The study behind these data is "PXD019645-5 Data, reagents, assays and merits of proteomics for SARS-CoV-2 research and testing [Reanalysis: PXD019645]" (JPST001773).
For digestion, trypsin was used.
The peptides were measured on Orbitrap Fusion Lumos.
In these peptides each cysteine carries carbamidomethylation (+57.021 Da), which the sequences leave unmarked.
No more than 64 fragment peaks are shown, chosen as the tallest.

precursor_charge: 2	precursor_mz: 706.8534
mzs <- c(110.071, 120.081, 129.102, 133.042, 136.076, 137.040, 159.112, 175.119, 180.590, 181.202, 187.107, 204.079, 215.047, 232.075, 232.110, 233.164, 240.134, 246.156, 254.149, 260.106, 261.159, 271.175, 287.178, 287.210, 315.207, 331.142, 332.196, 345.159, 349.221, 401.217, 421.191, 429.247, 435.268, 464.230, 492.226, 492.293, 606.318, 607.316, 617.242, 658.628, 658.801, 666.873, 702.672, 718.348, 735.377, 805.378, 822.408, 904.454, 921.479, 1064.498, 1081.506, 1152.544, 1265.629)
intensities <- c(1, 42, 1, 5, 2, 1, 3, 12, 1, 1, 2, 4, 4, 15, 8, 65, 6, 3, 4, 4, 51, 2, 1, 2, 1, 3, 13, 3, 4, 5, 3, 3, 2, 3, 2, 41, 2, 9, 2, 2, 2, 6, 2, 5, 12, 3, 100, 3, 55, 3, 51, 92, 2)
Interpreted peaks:
y1: 175.119
y3: 435.268
y4: 492.293
y5: 607.316
y6: 735.377
y7: 822.408
y8: 921.479
y9: 1081.506
y10: 1152.544
y11: 1265.629
b2: 261.159
b3: 332.196
b4: 492.226
y2-NH3: 271.175
y6-NH3: 718.348
y7-NH3: 805.378
y8-NH3: 904.454
a2: 233.164
a4: 464.230
int. VS-CO: 159.112
int. VS: 187.107
int. AC-CO: 204.079
int. AC: 232.075
int. CV-CO: 232.110
int. CV: 260.106
int. ACV: 331.142
int. LAC: 345.159
imm(F): 120.081
imm(C(cam)): 133.042
Call: FLACVSQDGFLR
Est. probability: 99%
Monoisotopic mass: 1411.6918 Da
Precursor error: +0.3 ppm
Share of listed intensity explained: 91%
Cleavages seen: 10 of 11
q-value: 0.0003
Measured neutral mass: 1411.692 Da